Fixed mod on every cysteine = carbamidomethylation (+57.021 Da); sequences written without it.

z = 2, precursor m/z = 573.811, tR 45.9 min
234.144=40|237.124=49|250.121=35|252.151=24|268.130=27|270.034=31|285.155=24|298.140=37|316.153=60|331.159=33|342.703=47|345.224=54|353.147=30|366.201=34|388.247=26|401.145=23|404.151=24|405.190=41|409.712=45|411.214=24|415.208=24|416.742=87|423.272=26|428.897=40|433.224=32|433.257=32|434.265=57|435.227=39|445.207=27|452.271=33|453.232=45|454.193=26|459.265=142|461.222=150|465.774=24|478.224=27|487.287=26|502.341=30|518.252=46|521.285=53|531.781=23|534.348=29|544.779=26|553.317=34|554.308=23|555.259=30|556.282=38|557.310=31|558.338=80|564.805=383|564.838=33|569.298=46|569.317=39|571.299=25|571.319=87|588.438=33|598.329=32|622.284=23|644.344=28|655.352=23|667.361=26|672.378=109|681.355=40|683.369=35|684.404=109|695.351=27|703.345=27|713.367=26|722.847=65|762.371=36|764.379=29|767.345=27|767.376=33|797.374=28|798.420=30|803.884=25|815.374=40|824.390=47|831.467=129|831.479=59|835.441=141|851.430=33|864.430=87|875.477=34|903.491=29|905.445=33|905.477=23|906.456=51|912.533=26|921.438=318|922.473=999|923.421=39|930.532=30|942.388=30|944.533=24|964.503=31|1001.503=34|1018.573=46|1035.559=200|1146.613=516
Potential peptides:
#1 ESVFLHLSSK (0.99)
Formula: C52H83N13O16; Monoisotopic mass: 1145.6081 Da; Bonds covered: 6 of 9; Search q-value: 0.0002
Interpreted peaks: 234.14 (y2+), 434.27 (y4+), 571.32 (y5+), 684.40 (y6+), 342.70 (y6++), 831.47 (y7+), 930.53 (y8+), 465.77 (y8++), 316.15 (b3+), 713.37 (b6+), 553.32 (y5-H2O+), 912.53 (y8-H2O+), 298.14 (b3-H2O+), 445.21 (b4-H2O+), 695.35 (b6-H2O+), 564.81 (precursor-H2O++), 1146.61 (precursor+)

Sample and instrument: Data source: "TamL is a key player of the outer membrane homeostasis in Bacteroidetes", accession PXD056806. This sample is of Flavobacterium johnsoniae origin. Cleavage enzyme: trypsin. Mass spectrometer used: timsTOF Pro.